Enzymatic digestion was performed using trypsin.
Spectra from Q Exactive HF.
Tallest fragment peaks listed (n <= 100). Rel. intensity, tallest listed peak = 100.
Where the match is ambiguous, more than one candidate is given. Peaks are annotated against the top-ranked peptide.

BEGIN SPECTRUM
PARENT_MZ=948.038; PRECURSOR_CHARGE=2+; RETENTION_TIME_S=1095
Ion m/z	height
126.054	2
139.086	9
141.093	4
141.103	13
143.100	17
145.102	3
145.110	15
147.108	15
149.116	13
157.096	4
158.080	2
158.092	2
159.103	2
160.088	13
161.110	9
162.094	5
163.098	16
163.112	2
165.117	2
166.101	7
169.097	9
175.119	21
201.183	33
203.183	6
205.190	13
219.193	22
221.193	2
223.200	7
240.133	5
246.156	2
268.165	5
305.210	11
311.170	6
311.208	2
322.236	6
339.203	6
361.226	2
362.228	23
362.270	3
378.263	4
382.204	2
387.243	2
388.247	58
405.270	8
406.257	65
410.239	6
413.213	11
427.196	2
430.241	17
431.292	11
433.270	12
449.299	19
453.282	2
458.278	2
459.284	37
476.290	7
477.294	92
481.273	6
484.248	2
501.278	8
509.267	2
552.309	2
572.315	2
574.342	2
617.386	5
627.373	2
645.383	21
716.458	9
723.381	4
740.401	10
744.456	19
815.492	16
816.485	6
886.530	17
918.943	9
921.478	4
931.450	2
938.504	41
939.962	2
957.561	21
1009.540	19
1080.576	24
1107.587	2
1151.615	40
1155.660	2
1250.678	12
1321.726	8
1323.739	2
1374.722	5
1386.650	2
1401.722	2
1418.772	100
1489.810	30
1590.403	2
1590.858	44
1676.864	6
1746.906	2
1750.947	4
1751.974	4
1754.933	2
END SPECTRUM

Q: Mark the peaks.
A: y1 +R 175.119 | y2 +A 246.156 | y4 +PS 430.241 | y5 +A 501.278 | y6 +A 572.315 | y8 +PA 740.401 | y10 +PT 938.504 | y11 +A 1009.540 | y12 +A 1080.576 | y13 +A 1151.615 | y14 +V 1250.678 | y15 +A 1321.726 | y16 +P 1418.772 | y17 +A 1489.810 | b1 +(itraq8)-T 406.257 | b2 +A 477.294 | b3 +P 574.342 | b4 +A 645.383 | b5 +V 744.456 | b6 +A 815.492 | b7 +A 886.530 | b8 +A 957.561 | b10 +PT 1155.660 | b12 +PA 1323.739 | y1-NH3 158.092 | y4-NH3 413.213 | y5-NH3 484.248 | y8-NH3 723.381 | y10-NH3 921.478 | b2-H2O 459.284 | b4-H2O 627.373 | a1 378.263 | a2 449.299 | a5 716.458 | internal AP-CO 141.103 | internal AP 169.097 | internal APA 240.133 | internal PAV 268.165 | internal AAAP 311.170 | internal APAV 339.203 | internal PAVAA 410.239 | internal PAVAAA 481.273 | internal PTPAAA 509.267 | tag ion 305.210

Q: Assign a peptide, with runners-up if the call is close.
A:
1. (itraq8)-TAPAVAAAPTPAAAPSAR | very strong

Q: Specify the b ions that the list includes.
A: b1, b2, b3, b4, b5, b6, b7, b8, b10 and b12.

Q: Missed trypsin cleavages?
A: No.